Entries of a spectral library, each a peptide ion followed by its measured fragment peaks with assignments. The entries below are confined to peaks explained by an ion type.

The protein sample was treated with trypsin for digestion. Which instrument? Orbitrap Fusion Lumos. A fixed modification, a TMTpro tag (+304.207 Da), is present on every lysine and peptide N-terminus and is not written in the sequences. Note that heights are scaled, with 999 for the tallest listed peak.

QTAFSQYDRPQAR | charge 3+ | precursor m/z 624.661
120.081 355 imm(F)
175.119 452 y1
314.187 703 y5++
433.273 251 b1
454.240 174 y4-NH3
471.267 999 y4
534.320 321 b2
605.357 671 b3
610.341 378 y5-NH3
618.989 127 prec-NH3+++
619.320 195 prec-NH3+++ isotope
627.367 573 y5
725.367 257 y6-NH3
752.425 149 b4
1016.492 179 y8-NH3
1103.518 295 y9-NH3
1250.589 179 y10-NH3
1321.629 160 y11-NH3
1422.673 149 y12-NH3
1423.669 216 y12-NH3 isotope
Reliability: 0.99